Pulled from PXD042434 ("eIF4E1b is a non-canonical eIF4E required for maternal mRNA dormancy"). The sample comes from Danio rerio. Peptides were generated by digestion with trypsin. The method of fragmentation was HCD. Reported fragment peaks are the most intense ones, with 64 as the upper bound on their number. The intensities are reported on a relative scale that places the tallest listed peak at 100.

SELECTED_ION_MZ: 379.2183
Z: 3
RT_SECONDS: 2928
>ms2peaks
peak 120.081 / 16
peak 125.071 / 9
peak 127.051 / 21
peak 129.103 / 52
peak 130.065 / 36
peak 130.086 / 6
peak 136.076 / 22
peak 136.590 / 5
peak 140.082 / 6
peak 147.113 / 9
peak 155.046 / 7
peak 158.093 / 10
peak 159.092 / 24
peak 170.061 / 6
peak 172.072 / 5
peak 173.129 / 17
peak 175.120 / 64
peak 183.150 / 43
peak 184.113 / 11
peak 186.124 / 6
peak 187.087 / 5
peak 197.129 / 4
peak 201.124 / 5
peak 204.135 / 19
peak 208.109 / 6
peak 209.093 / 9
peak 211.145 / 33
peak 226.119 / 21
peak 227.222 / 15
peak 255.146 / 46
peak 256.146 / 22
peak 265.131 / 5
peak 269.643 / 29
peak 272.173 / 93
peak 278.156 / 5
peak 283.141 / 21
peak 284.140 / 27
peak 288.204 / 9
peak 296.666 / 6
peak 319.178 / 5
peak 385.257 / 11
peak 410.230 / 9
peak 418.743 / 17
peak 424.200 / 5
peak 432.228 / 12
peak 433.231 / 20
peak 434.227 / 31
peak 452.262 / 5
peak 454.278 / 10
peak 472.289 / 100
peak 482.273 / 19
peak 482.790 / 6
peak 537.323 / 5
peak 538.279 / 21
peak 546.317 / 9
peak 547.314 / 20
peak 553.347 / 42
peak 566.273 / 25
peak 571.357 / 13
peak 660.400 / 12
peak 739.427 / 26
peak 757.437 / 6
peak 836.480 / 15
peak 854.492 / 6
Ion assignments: nothing assigned
Best candidate: unassigned